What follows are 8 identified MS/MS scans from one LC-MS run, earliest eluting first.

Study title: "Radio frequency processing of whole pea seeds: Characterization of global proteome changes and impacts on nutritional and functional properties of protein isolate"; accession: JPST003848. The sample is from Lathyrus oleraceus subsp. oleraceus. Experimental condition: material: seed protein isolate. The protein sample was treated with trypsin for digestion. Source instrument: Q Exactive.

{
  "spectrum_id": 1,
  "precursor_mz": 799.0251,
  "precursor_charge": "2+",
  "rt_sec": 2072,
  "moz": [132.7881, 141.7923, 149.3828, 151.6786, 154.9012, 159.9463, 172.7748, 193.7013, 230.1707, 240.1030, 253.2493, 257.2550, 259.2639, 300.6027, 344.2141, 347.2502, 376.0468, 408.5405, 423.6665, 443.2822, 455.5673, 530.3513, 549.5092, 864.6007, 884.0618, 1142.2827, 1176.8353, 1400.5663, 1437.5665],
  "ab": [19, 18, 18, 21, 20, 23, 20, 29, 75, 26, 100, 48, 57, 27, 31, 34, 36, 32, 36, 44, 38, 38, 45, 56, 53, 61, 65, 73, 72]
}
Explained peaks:
y3 +PGK(tmt) 530.3513
b1 +(tmt)-N 344.2141
b2 +V 443.2822
cleaved tag 230.1707
Candidates:
1) (tmt)-NVVK(tmt)PAPGK(tmt) (confidence 0.90)
Formula: C65[13C]12H132N15[15N]3O17
Intensity explained: 15%
Protein: DnaJ protein ERDJ3B (KIW84_030927, A0A9D5AZZ0)
Location: 159-167
Protein's organism: Pisum sativum

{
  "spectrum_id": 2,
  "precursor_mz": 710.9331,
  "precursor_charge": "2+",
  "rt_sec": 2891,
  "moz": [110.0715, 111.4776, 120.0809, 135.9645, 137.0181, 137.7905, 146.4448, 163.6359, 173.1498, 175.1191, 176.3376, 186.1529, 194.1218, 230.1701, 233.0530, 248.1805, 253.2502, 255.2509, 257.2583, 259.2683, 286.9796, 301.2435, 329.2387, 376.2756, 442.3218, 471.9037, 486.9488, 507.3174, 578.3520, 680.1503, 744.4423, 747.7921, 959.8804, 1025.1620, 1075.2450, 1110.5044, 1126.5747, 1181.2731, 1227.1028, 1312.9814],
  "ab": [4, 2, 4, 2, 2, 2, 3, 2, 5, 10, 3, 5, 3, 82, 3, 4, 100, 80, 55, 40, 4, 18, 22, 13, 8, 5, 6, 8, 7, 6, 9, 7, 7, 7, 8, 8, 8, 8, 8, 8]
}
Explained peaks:
y1 +K(tmt) 376.2756
y2 +M 507.3174
y3 +A 578.3520
b1 +(tmt)-V 329.2387
b2 +I 442.3218
b5 +TSN 744.4423
a1 301.2435
cleaved tag 230.1701
Candidates:
1) (tmt)-VITSNVAMK(tmt) (confidence 0.90)
Formula: C57[13C]8H115N13[15N]2O17S
Intensity explained: 28%
Protein: aminodeoxychorismate lyase (KIW84_056769, A0A9D4X442)
Location: 174-182
Protein's organism: Pisum sativum

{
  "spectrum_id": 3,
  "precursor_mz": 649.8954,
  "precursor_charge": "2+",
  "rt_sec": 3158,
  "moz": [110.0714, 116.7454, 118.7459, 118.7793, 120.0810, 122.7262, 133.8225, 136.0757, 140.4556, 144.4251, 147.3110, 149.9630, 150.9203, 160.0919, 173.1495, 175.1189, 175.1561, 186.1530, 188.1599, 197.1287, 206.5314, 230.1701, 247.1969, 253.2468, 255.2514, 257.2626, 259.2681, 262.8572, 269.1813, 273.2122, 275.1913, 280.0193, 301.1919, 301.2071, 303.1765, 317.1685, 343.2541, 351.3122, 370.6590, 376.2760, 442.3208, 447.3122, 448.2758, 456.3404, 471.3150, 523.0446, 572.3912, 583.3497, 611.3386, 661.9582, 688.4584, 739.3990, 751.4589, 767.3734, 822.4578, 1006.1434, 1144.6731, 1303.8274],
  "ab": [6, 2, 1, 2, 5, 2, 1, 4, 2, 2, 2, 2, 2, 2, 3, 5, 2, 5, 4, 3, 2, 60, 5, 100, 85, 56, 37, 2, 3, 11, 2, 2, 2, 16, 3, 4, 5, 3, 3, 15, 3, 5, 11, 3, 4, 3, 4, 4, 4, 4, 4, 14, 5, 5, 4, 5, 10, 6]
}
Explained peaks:
y1 +K(tmt) 376.2760
y2 +A 447.3122
y4 +QL 688.4584
b1 +(tmt)-A 301.2071
b2 +F 448.2758
b3 +Y 611.3386
b4 +Q 739.3990
a1 273.2122
a3 583.3497
immonium F 120.0810
immonium Y 136.0757
cleaved tag 230.1701
Candidates:
1) (tmt)-AFYQLAK(tmt) (confidence 0.99)
Formula: C57[13C]8H101N11[15N]2O14
Intensity explained: 27%

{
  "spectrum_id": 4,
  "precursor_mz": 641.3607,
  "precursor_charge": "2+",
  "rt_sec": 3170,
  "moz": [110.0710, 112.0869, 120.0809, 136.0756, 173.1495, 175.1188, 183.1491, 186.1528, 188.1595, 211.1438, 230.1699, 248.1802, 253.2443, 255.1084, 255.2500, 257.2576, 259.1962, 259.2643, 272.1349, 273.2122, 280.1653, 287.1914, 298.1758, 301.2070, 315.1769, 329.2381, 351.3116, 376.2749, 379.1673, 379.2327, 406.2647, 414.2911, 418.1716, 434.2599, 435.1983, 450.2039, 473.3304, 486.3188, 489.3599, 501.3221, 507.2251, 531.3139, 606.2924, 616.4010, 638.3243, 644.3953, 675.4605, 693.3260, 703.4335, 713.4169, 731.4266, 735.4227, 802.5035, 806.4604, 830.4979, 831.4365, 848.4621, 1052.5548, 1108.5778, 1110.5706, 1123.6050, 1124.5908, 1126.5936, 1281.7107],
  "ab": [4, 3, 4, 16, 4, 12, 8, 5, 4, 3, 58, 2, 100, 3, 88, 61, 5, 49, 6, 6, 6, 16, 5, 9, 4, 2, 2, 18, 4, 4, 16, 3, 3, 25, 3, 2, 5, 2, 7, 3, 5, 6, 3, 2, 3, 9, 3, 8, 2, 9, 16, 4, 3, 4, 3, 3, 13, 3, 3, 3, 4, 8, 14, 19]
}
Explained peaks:
y1 +R 175.1188
y5 638.3243
y7 +PI 848.4621
b1 +(tmt)-G 287.1914
b2 +F 434.2599
b3 +P 531.3139
b4 +I 644.3953
b5 +S 731.4266
b6 +V 830.4979
y2-NH3 272.1349
y3-NH3 435.1983
y7-NH3 831.4365
b5-H2O 713.4169
a1 259.1962
a2 406.2647
a4 616.4010
a5 703.4335
a6 802.5035
p 1281.7107
internal PIS-H2O 280.1653
internal PIS 298.1758
immonium R-NH3 112.0869
immonium F 120.0809
immonium Y 136.0756
cleaved tag 230.1699
Candidates:
1) (tmt)-GFPISVYNR (confidence 0.99)
Formula: C57[13C]4H93N14[15N]O15
Intensity explained: 36%

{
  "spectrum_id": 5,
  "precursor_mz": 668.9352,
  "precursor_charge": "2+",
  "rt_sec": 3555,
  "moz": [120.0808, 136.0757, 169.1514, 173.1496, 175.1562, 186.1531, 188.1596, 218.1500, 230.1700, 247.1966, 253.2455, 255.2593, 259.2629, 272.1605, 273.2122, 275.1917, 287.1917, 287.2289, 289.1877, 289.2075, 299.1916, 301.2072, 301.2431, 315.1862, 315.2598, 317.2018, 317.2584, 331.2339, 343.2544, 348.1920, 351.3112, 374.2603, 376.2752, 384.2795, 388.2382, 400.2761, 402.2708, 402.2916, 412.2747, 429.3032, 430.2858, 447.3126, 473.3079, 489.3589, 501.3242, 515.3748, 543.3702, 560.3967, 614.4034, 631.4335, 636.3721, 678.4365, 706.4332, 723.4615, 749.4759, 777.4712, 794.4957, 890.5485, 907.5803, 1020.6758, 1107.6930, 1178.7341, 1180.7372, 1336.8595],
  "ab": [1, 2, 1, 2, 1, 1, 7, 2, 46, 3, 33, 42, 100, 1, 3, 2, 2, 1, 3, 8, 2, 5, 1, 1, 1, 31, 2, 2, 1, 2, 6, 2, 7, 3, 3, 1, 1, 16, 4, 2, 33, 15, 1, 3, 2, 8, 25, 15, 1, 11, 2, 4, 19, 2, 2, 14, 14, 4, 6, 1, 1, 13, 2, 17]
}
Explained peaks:
y1 +K(tmt) 376.2752
y2 +A 447.3126
y3 +L 560.3967
y6 +AYL 907.5803
b1 +(tmt)-S 317.2018
b2 +L 430.2858
b3 +A 501.3242
b5 +YL 777.4712
b6 +L 890.5485
y2-H2O 429.3032
y3-NH3 543.3702
b2-H2O 412.2747
a1 289.2075
a2 402.2916
a5 749.4759
p 1336.8595
internal LAY 348.1920
immonium Y 136.0757
cleaved tag 230.1700
Candidates:
1) (tmt)-SLAYLLAK(tmt) (confidence 0.90)
2) (tmt)-SLALYLAK(tmt) (confidence 0.05)
The peaks leave doubt about the order of one residue pair.
Formula: C58[13C]8H111N11[15N]2O15
Intensity explained: 44%

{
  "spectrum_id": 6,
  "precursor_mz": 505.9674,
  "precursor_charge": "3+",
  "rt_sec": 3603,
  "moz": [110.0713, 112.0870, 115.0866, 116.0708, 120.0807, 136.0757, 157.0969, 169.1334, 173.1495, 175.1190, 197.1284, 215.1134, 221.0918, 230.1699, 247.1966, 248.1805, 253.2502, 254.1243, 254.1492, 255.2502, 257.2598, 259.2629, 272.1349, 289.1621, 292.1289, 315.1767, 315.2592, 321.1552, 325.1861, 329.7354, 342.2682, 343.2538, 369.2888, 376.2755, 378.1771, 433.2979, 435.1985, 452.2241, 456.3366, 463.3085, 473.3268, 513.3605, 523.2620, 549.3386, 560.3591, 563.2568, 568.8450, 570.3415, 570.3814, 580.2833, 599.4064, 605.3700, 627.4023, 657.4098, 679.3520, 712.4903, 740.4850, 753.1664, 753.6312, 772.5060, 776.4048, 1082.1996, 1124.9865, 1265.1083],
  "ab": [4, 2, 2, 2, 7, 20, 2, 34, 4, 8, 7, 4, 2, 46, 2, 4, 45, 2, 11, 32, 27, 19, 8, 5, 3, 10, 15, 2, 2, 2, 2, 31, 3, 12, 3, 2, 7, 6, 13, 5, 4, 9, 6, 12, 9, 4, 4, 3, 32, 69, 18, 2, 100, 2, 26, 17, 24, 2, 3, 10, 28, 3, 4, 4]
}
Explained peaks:
y1 +R 175.1190
y3 +GG 289.1621
y4 +Y 452.2241
y5 +A 523.2620
y6 +G 580.2833
y7 +V 679.3520
y8 +P 776.4048
b1 +(tmt)-I 343.2538
b2 +I 456.3366
b3 +G 513.3605
b4 +G 570.3814
b5 +G 627.4023
b6 +L 740.4850
y2-NH3 215.1134
y3-NH3 272.1349
y4-NH3 435.1985
y6-NH3 563.2568
a1 315.2592
a5 599.4064
a6 712.4903
internal VG 157.0969
internal PV-CO 169.1334
internal PV 197.1284
internal YG 221.0918
internal PVG 254.1492
internal GAY 292.1289
internal GGLP 325.1861
immonium R-NH3 112.0870
immonium Y 136.0757
cleaved tag 230.1699
Candidates:
1) (tmt)-IIGGGLPVGAYGGR (confidence 0.99)
Formula: C66[13C]4H115N18[15N]O18
Intensity explained: 69%
Protein: glutamate-1-semialdehyde 2,1-aminomutase (KIW84_050033, A0A9D4WIQ7)
Location: 316-329
Protein's organism: Pisum sativum

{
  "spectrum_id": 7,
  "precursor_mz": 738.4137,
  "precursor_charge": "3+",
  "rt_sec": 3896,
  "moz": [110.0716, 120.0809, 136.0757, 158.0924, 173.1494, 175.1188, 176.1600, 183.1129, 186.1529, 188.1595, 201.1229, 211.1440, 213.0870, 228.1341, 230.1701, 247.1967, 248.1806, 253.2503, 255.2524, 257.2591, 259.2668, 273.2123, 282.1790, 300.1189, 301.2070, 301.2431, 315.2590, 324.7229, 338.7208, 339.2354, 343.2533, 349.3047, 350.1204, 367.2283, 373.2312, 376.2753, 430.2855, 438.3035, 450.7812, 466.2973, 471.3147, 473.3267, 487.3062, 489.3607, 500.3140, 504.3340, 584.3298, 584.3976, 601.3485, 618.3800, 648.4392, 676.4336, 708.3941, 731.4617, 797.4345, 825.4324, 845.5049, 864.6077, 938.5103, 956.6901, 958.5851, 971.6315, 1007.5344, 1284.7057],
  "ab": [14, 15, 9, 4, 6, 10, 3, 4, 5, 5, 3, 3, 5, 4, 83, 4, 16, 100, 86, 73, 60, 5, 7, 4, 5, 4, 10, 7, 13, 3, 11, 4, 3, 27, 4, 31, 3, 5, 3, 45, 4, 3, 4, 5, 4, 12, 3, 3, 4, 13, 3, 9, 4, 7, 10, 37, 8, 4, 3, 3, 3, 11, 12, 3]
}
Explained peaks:
y1 +K[+229.1629] 376.2753
y2 +Q 504.3340
y3 +N 618.3800
y4 +L 731.4617
y5 +N 845.5049
y6 +L 958.5851
b1 +[+229.1629]-H 367.2283
b2 +V 466.2973
b3(2+) +P 282.1790
b4 +L 676.4336
b4(2+) 338.7208
b5 +C[+45.9877] 825.4324
b6 +I 938.5103
y2-NH3 487.3062
y3-NH3 601.3485
b7-H2O 1007.5344
a1 339.2354
a2 438.3035
a4 648.4392
a5 797.4345
internal C[+45.9877]IS 350.1204
immonium H 110.0716
cleaved tag 230.1701
Candidates:
1) [+229.1629]-HVPLC[+45.9877]ISETLNLNQK[+229.1629] (confidence 0.90)
Protein: phenylalanine ammonia-lyase (KIW84_062289, A0A9D4W4V8)
Location: 83-97
Protein's organism: Pisum sativum

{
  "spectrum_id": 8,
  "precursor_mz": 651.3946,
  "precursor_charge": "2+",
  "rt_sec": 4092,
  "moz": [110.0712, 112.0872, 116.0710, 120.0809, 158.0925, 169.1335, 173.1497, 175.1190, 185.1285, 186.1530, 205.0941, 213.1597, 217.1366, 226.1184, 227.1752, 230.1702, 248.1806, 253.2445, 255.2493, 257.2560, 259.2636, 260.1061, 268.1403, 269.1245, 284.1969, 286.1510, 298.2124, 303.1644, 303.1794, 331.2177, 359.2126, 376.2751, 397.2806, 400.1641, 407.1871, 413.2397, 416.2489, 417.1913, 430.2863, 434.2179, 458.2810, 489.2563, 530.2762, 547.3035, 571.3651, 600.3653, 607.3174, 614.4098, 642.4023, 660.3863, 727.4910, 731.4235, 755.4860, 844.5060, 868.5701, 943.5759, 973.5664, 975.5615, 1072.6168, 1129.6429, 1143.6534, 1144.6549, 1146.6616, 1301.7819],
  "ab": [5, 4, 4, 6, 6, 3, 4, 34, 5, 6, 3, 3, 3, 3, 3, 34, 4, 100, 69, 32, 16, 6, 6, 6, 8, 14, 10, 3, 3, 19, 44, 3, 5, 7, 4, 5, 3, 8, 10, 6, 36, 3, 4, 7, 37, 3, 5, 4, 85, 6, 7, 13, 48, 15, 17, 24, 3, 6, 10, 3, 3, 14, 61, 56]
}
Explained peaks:
y1 +R 175.1190
y2 +Q 303.1794
y3 +M 434.2179
y4 +L 547.3035
y5 +I 660.3863
y6 +A 731.4235
y7 +I 844.5060
y8 +V 943.5759
b1 +(tmt)-E 359.2126
b2 +V 458.2810
b3 +I 571.3651
b4 +A 642.4023
b5 +I 755.4860
b6 +L 868.5701
y1-NH3 158.0925
y2-NH3 286.1510
y3-NH3 417.1913
y4-NH3 530.2762
a1 331.2177
a2 430.2863
a4 614.4098
a5 727.4910
p 1301.7819
internal IA 185.1285
internal VI 213.1597
internal IL 227.1752
internal MQ 260.1061
internal VIA 284.1969
internal IAI 298.2124
internal VIAI 397.2806
immonium R-NH3 112.0872
cleaved tag 230.1702
Candidates:
1) (tmt)-EVIAILMQR (confidence 0.99)
Formula: C55[13C]4H105N14[15N]O15S
Intensity explained: 59%